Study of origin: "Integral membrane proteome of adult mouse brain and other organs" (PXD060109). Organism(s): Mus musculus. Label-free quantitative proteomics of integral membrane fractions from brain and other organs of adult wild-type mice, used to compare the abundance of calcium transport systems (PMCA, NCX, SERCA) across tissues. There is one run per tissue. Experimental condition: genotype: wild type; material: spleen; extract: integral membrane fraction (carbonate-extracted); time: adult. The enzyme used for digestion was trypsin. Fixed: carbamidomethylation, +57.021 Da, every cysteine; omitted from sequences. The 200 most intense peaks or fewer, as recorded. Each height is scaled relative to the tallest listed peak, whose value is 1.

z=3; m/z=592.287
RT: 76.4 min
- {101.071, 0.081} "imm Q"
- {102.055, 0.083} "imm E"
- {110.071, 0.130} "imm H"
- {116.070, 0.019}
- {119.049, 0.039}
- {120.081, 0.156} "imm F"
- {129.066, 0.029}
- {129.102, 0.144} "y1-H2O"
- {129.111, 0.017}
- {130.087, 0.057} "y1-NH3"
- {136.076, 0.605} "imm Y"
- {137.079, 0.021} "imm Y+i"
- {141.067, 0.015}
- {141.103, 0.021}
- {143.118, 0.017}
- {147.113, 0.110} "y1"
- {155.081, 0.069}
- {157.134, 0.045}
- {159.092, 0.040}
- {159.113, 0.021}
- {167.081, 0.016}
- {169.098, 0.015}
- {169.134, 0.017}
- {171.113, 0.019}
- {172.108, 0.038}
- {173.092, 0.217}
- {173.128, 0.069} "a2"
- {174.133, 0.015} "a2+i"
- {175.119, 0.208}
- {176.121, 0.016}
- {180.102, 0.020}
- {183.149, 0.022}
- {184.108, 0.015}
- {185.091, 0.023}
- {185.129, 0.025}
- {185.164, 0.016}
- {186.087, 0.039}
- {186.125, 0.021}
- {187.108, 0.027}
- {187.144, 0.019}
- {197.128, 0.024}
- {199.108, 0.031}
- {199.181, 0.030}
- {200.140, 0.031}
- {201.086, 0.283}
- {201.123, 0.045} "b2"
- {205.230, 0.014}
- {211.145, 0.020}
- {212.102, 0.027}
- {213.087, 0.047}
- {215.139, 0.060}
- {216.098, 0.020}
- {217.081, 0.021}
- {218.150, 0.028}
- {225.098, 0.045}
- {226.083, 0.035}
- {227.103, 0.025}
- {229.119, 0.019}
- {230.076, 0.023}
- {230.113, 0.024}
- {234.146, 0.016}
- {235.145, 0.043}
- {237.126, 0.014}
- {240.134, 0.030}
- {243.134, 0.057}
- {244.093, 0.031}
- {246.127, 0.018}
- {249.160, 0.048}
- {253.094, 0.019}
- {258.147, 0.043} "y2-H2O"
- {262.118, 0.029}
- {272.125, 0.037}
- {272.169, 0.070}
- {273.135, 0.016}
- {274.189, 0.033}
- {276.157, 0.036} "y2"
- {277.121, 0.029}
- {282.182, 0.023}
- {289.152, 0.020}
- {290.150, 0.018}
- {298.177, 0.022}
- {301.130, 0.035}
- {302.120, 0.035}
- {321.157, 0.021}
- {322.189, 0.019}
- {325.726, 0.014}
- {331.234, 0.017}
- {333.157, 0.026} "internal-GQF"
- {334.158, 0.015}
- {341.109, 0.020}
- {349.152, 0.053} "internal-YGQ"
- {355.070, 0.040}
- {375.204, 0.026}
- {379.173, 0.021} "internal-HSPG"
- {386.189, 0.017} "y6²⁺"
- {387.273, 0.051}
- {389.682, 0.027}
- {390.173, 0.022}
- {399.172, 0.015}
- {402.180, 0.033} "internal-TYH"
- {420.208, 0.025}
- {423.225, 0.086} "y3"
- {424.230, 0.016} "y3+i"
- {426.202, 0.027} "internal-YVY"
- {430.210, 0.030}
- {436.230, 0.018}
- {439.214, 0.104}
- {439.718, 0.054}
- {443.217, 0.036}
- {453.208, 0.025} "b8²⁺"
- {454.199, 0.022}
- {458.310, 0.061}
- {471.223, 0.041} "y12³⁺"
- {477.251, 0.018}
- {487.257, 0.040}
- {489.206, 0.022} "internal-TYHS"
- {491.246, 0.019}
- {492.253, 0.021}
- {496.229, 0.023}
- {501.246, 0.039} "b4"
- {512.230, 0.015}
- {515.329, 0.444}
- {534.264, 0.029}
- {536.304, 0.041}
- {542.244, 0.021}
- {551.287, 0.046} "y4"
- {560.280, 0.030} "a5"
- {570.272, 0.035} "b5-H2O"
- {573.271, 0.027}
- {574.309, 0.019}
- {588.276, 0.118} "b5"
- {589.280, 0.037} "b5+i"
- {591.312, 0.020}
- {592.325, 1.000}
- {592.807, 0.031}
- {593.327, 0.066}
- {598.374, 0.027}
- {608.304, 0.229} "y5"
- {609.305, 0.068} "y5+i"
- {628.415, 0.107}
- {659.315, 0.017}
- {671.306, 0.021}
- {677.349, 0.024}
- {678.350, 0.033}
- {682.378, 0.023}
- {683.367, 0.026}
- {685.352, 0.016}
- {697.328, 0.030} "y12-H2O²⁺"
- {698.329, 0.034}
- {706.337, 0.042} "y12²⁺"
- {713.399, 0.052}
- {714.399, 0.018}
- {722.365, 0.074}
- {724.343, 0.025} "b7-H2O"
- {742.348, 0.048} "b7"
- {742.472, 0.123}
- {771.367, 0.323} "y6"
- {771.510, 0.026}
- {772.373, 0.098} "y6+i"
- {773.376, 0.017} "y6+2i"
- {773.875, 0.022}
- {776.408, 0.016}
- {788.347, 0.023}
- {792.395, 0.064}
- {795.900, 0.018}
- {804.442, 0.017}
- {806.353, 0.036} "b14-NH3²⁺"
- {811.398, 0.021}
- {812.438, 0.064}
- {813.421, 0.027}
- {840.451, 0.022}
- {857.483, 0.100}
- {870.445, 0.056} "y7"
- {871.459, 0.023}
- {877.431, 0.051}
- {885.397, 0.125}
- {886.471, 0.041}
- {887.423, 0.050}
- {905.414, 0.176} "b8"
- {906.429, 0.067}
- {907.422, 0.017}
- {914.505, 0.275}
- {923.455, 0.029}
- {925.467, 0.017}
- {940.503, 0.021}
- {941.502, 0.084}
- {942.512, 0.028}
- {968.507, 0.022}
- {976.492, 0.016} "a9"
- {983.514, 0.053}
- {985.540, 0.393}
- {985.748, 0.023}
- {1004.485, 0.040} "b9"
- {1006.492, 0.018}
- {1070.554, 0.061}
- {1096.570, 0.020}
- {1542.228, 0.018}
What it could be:
1. VTYHSPGYVYGQFEK 99%
Formula: C84H115N19O24
Protein: Truncated envelope polyprotein (env, Q80SV2)
Position in protein: 420-434
Species: Mus musculus
Precursor neutral mass: 1773.839 Da